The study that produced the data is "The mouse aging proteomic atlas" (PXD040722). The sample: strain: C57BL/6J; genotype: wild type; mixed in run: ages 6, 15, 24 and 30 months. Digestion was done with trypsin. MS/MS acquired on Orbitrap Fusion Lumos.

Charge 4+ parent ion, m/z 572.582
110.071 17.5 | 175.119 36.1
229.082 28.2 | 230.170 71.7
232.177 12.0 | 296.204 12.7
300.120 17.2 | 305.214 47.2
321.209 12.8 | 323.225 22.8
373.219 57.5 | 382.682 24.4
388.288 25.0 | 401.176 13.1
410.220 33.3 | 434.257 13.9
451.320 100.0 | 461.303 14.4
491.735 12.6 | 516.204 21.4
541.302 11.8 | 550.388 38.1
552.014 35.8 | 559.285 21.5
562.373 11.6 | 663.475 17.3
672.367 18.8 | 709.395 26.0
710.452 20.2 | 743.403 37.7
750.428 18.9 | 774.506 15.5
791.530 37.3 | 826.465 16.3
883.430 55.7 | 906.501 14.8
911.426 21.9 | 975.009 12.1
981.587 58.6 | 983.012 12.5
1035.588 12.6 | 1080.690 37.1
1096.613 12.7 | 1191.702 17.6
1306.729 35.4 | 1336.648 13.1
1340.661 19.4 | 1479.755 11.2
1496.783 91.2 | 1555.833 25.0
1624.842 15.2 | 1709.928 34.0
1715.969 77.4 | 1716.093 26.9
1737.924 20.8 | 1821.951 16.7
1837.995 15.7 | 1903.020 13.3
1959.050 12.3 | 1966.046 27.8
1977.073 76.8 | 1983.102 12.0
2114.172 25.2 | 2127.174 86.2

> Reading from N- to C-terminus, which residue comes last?
Lysine (K).

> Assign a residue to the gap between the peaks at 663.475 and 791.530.
The observed gap, 128.055, agrees with the residue mass of glutamine (Q), 128.059.

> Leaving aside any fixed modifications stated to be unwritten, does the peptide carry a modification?
Yes. What should be reported: a TMTpro tag on the N-terminus, a TMTpro tag on K2 and a TMTpro tag on K11.

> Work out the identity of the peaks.
451.320 (y1), 550.388 (y2), 663.475 (y3), 791.530 (y4), 1191.702 (y7), 1306.729 (y8), 434.257 (b1), 981.587 (b3), 1096.613 (b4), 1496.783 (b7), 1624.842 (b8), 1737.924 (b9), 774.506 (y4-NH3), 1479.755 (b7-NH3), 1709.928 (a9), 401.176 (DRE internal), 516.204 (DDRE internal), 305.214 (whole tag)

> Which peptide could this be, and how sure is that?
{"(tmtpro)-EK(tmtpro)DDREDQLVK(tmtpro)": "99%"}

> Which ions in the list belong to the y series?
y1, y2, y3, y4, y7 and y8.